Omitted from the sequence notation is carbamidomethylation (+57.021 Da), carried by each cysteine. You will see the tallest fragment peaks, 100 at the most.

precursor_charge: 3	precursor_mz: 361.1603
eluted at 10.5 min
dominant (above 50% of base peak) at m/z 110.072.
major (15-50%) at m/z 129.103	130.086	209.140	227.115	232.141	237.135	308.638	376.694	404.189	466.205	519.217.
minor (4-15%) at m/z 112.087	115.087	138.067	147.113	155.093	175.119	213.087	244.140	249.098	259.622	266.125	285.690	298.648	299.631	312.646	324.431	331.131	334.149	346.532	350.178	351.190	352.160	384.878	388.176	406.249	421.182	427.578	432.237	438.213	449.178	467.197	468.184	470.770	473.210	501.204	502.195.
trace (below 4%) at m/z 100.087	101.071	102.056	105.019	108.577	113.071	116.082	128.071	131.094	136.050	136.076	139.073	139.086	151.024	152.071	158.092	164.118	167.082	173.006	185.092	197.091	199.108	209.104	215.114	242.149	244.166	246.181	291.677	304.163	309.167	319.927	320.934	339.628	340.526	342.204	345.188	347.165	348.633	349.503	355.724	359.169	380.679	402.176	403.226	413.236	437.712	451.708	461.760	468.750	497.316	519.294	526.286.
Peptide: HVDNPN(deam)GDGR
Reliability: confident
Elemental formula: C42H64N16O18
Theoretical neutral mass: 1080.4584 Da
Bond coverage: 8 of 9
Measured neutral mass: 1080.459 Da
Assigned peaks:
175.119	y1 +R
232.141	y2 +G
347.165	y3 +D
404.189	y4 +G
519.217	y5 +N(deam)
308.638	y6++ +P
237.135	b2 +HV
352.160	b3 +D
466.205	b4 +N
158.092	y1-NH3
215.114	y2-NH3
501.204	y5-H2O
502.195	y5-NH3
299.631	y6-H2O++
334.149	b3-H2O
449.178	b4-NH3
331.131	b6-NH3++
209.140	a2
438.213	a4
185.092	internal-PN(deam)-CO
213.087	internal-PN(deam)
110.072	Imm-H
112.087	Imm-R-NH3

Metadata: The sample derives from Homo sapiens. Experimental condition: strain: HEK293T; medium: DMEM with 10% fetal calf serum and 2 mM glutamine; method: Q Exactive, HCD, label-free. Proteolytic enzyme: trypsin. The experiment used HCD for fragmentation.